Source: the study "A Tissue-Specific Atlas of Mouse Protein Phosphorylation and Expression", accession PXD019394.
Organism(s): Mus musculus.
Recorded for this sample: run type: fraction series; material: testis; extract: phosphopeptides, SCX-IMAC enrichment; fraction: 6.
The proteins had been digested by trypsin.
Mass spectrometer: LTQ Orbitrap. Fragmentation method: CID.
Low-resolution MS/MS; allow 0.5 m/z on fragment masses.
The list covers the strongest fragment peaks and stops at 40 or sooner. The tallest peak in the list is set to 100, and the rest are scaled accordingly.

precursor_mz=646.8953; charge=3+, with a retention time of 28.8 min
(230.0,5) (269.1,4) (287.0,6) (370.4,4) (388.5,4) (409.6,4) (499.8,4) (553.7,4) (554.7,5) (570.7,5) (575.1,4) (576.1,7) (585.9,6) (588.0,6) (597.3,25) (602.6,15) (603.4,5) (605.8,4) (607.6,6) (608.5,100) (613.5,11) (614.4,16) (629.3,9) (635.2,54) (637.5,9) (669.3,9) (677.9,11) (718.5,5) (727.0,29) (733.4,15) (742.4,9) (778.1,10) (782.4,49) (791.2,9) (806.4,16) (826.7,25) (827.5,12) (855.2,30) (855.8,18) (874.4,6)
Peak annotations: 608.5 y15^3+, 782.4 y12-H2O^2+, 855.2 y14^2+, 727.0 y11^2+, 826.7 y13^2+, 806.4 y14-H3PO4^2+, 614.4 parent-H3PO4^3+, 677.9 y11-H3PO4^2+, 778.1 y13-H3PO4^2+, 669.3 y10^2+, 791.2 y12^2+, 742.4 y12-H3PO4^2+, 585.9 y9^2+, 287.0 b3, 230.0 b2, 570.7 y14^3+, 499.8 y7^2+, 269.1 b3-H2O
Putative peptide: DNGAEDS(ph)GDT(ph)EDELRR (confidence 99%)
Modifications: phosphorylation on S7 and phosphorylation on T10
Chemical formula: C67H109N23O40P2
Matched intensity: 60%
Cleavages seen: 8 of 15
Protein: DNA repair protein XRCC1 (Xrcc1, Q60596)
Residues: 478-493
Taxon: Mus musculus
Precursor neutral mass: 1937.664 Da